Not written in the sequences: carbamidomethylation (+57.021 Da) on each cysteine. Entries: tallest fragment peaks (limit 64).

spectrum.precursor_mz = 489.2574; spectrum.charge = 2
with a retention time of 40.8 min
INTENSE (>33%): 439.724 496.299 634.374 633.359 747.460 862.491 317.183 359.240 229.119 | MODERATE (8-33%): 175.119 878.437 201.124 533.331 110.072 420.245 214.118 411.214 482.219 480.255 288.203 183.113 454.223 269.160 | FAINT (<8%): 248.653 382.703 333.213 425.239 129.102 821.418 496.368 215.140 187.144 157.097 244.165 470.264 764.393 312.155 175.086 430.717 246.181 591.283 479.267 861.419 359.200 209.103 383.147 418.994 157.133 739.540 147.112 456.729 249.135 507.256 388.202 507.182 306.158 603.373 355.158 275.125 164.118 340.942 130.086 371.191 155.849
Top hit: VGGMHHALR [very strong]
Elemental formula: C41H68N16O10S; Calculated monoisotopic mass: 976.5025 Da; Mass error: -2.3 ppm; Share of listed intensity explained: 58%; Backbone bonds with an ion: 8 of 8; From protein: tRNA (cytosine(38)-C(5))-methyltransferase (TRDMT1, O14717); Residues: 13-21; Measured neutral mass: 976.500 Da; Stretches of unproven order: none
Ion assignments: 175.119 (y1 +R), 288.203 (y2 +L), 359.240 (y3 +A), 496.299 (y4 +H), 248.653 (y4++), 633.359 (y5 +H), 317.183 (y5++), 764.393 (y6 +M), 382.703 (y6++), 821.418 (y7 +G), 411.214 (y7++), 878.437 (y8 +G), 439.724 (y8++), 157.097 (b2 +VG), 214.118 (b3 +G), 482.219 (b5 +MH), 861.419 (y8-NH3), 129.102 (a2), 454.223 (a5), 480.255 (precursor-H2O++), 209.103 (HA internal), 275.125 (HH internal), 383.147 (GGMH internal), 110.072 (H immonium)

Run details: The sample originates from Homo sapiens. These are HCD spectra.